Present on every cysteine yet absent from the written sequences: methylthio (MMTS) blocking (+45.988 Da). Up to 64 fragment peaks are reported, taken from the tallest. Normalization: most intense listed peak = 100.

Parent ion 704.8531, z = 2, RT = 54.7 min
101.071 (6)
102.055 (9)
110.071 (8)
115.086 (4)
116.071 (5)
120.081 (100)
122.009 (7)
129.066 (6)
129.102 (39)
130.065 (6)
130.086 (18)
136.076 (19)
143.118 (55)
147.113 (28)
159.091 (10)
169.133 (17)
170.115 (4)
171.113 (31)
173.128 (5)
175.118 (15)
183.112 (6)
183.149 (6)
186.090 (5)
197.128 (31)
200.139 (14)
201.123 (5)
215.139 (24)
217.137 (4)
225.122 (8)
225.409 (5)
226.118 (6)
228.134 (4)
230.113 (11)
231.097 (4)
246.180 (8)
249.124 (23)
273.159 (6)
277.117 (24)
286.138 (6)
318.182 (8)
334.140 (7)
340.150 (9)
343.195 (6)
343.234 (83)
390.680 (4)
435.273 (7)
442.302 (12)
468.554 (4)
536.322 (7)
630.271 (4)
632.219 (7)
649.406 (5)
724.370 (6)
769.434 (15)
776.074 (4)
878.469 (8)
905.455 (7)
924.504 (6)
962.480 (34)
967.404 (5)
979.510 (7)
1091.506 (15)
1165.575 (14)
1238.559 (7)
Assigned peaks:
120.081  immonium F
343.234  y(3)
143.118  a(2)
129.102  y(1)-H2O
962.480  y(9)
197.128  internal-VP
171.113  b(2)
147.113  y(1)
277.117  internal-FE
249.124  internal-FE-CO
130.086  y(1)-NH3
169.133  internal-VP-CO
200.139  internal-NL-CO
442.302  y(4)
102.055  immonium E
246.180  y(2)
318.182  b(3)
334.140  internal-FEG
905.455  y(8)
967.404  b(9)
228.134  internal-NL
Assignment: AVFEGSCNLVPVK
Estimated confidence: 0.99
Modifications: only the fixed ones | Molecular formula: C62H101N15O18S2 | Error: +1.8 ppm | Matched intensity: 63% | Bond coverage: 8 of 12 | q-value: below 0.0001 | Protein match: Pulmonary surfactant-associated protein B (LOC103523651, A0A3Q0JKI2) | Position in protein: 127-139 | Neutral mass: 1407.692 Da

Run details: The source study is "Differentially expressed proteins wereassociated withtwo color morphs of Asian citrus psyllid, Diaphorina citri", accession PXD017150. Sample from Diaphorina citri. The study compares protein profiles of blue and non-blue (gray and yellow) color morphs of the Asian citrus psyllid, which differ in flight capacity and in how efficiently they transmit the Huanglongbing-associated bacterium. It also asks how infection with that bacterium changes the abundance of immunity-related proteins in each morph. Whole psyllids cryoground, TCA/acetone precipitation, urea/TEAB resuspension, DTT reduction, MMTS alkylation, trypsin digestion, MCX SPE cleanup; LC-MS/MS on a Q Exactive. Cleavage enzyme: trypsin. Instrument | Q Exactive.